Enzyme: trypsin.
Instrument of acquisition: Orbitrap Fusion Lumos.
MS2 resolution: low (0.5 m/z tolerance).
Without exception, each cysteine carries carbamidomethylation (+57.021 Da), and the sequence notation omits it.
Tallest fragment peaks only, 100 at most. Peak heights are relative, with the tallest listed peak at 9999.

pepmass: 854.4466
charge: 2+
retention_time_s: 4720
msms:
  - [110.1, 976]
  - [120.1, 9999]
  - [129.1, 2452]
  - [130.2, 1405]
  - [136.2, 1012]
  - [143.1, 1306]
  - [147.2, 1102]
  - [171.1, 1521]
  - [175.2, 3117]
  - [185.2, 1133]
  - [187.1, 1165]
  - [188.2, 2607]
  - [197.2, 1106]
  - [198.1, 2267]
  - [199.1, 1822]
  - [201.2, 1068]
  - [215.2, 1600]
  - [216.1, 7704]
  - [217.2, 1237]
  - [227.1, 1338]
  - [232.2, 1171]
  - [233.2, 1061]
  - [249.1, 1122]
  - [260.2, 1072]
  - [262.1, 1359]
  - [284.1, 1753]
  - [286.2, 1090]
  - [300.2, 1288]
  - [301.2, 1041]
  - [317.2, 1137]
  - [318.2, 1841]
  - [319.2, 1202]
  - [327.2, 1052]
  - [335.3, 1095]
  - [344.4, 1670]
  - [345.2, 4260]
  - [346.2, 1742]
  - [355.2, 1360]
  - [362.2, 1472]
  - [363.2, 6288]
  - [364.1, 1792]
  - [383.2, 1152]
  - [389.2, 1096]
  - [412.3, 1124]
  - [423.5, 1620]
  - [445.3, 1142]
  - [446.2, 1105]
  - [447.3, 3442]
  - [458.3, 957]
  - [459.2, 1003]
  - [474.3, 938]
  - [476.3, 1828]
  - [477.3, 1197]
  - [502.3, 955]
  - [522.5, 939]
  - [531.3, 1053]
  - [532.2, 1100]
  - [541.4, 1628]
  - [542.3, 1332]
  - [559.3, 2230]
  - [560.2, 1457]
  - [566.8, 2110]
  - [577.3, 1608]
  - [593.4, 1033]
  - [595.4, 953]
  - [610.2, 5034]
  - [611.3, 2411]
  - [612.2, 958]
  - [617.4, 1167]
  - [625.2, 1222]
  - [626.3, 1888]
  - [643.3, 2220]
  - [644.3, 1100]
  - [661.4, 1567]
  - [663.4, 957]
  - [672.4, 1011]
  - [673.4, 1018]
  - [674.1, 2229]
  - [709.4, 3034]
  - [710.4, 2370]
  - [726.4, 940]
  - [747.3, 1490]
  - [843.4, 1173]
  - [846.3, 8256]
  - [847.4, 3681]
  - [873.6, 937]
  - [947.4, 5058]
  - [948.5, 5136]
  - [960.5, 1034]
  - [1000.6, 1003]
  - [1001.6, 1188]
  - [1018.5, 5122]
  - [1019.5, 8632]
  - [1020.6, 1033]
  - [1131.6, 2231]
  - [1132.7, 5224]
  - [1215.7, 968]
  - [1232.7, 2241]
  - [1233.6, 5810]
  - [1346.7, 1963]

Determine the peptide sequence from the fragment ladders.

A neutral mass of 1706.879 Da follows from the precursor at m/z 854.4466 with charge 2+.

Series: y; read from: C-terminus; start: water plus a proton (19.018):
y1 175.2: +156.2 = R
y2 232.2: +57.0 = G
y4 447.3: +215.1 = possibly K/Q + S, or N + T (order not shown)
y5 610.2: +162.9 = Y
y6 709.4: +99.2 = V
y8 947.4: +238.0 = possibly H + T (order not shown)
y9 1018.5: +71.1 = A
y10 1131.6: +113.1 = L/I
y11 1232.7: +101.1 = T
Interval from the last y ion to the full peptide (MH+): 475.2 = an unresolved gap

Stepping through the b ions from the N-terminus, beginning from a proton (1.007):
b2 216.1: +215.1 = possibly K/Q + S, or N + T (order not shown)
b3 363.2: +147.1 = F
b4 476.3: +113.1 = L/I
b5 577.3: +101.0 = T

These singly charged ions give only part of the sequence: <gap 215.1>FLTLA<gap 238.0>VY<gap 215.1>GR. Any L could be I.

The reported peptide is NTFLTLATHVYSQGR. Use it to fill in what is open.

NT accounts for the 215.1 gap (calc. 215.091).
TH accounts for the 238.0 gap (calc. 238.107).
SQ accounts for the 215.1 gap (calc. 215.091).
The peptide's calculated mass is 1706.874 Da.

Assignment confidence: 98%
Labelled peaks: 110.1 is imm. H; 120.1 is imm. F; 136.2 is imm. Y; 175.2 is y_1+; 188.2 is a_2+; 198.1 is b_2-H2O+; 216.1 is b_2+; 232.2 is y_2+; 335.3 is a_3+; 345.2 is b_3-H2O+; 363.2 is b_3+; 364.1 is b_3+ iso1; 447.3 is y_4+; 458.3 is b_4-H2O+; 459.2 is b_4-NH3+; 474.3 is y_8++; 476.3 is b_4+; 559.3 is b_5-H2O+; 577.3 is b_5+; 610.2 is y_5+; 611.3 is y_5+ iso1; 672.4 is b_6-H2O+; 673.4 is b_6-NH3+; 709.4 is y_6+; 947.4 is y_8+; 1018.5 is y_9+; 1131.6 is y_10+; 1232.7 is y_11+